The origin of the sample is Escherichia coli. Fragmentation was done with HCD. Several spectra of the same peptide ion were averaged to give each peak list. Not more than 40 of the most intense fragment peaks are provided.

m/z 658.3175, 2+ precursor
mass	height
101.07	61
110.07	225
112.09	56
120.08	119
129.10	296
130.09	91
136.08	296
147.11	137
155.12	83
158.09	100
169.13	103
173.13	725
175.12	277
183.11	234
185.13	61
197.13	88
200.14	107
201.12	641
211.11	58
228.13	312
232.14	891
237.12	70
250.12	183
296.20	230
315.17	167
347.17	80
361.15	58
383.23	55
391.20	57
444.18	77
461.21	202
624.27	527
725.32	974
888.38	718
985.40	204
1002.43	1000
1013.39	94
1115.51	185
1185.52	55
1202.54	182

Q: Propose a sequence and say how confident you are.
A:
1) LSINYTYNDGR (0.99)

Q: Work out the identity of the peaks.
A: y1 175.12, y2 232.14, y3 347.17, y4 461.21, y5 624.27, y6 725.32, y7 888.38, y8 1002.43, y9 1115.51, y10 1202.54, b2 201.12, y1-NH3 158.09, y4-NH3 444.18, y8-NH3 985.40, y10-NH3 1185.52, b2-H2O 183.11, b3-H2O 296.20, a2 173.13, internal IN-CO 200.14, internal IN 228.13, internal SIN 315.17, internal INY 391.20, imm(R-NH3) 112.09, imm(Y) 136.08